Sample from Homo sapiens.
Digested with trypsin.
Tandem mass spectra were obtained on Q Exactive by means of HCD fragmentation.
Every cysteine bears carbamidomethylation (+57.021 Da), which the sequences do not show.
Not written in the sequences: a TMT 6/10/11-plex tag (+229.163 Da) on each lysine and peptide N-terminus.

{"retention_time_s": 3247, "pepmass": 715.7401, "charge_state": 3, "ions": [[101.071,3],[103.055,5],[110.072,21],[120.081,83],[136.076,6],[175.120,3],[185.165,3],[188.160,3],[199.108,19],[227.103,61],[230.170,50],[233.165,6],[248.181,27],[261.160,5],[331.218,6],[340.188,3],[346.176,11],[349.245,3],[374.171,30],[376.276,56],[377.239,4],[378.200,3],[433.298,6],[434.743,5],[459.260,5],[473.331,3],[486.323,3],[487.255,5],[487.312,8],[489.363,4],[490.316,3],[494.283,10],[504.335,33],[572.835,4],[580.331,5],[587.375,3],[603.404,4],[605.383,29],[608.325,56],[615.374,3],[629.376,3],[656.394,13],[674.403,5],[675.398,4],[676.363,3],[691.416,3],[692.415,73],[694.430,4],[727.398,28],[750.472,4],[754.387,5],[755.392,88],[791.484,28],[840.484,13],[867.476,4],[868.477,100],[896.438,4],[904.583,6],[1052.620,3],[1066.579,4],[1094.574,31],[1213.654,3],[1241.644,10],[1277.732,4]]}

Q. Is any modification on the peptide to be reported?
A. None.

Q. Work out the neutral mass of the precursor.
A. M = (m/z − 1.00728) × 3 = 2144.198 Da.

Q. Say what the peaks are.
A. 376.276 (y1+ +K), 504.335 (y2+ +Q), 605.383 (y3+ +T), 692.415 (y4+ +S), 791.484 (y5+ +V), 1277.732 (y9+), 331.218 (b1+ +T), 494.283 (b2+ +Y), 608.325 (b3+ +N), 755.392 (b4+ +F), 868.477 (b5+ +L), 1094.574 (b7+ +PE), 1241.644 (b8+ +F), 486.323 (y2-H2O+), 487.312 (y2-NH3+), 587.375 (y3-H2O+), 674.403 (y4-H2O+), 580.331 (a3+), 727.398 (a4+), 840.484 (a5+), 1066.579 (a7+), 1213.654 (a8+), 199.108 (internal PE-CO), 227.103 (internal PE), 233.165 (internal FL-CO), 261.160 (internal FL), 340.188 (internal LPE), 374.171 (internal PEF), 487.255 (internal FLPE), 101.071 (imm. Q), 120.081 (imm. F), 136.076 (imm. Y), 230.170 (whole tag)

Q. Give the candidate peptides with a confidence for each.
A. TYNFLPEFLVSTQK
Estimated confidence: high, 99%

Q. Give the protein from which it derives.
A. Leukocyte elastase inhibitor (SERPINB1, P30740), residues 97 to 110.